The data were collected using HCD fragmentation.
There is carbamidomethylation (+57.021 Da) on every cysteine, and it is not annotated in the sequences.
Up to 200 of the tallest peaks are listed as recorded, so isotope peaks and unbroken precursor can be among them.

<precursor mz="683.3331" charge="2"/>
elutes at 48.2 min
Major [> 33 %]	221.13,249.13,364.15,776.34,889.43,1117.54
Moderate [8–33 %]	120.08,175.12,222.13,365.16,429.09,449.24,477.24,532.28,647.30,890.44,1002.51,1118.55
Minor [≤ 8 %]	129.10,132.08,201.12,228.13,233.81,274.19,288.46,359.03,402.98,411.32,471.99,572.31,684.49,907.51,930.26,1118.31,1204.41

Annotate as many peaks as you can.
175.12 [y1 +R] | 274.19 [y2 +V] | 532.28 [y4 +EE] | 647.30 [y5 +D] | 776.34 [y6 +E] | 889.43 [y7 +L] | 1002.51 [y8 +I] | 1117.54 [y9 +D] | 249.13 [b2 +TF] | 364.15 [b3 +D] | 477.24 [b4 +I] | 572.31 [b5-H2O] | 221.13 [a2] | 449.24 [a4] | 120.08 [Imm-F] | 222.13 [a2 M+1] | 365.16 [b3 M+1] | 890.44 [y7 M+1]

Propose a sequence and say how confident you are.
TFDILEDEEVR, probability 99%

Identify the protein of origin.
Glutaredoxin-3 (GLRX3, O76003), residues 280 to 290.

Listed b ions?
b2, b3 and b4.

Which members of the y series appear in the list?
y1, y2, y4, y5, y6, y7, y8 and y9.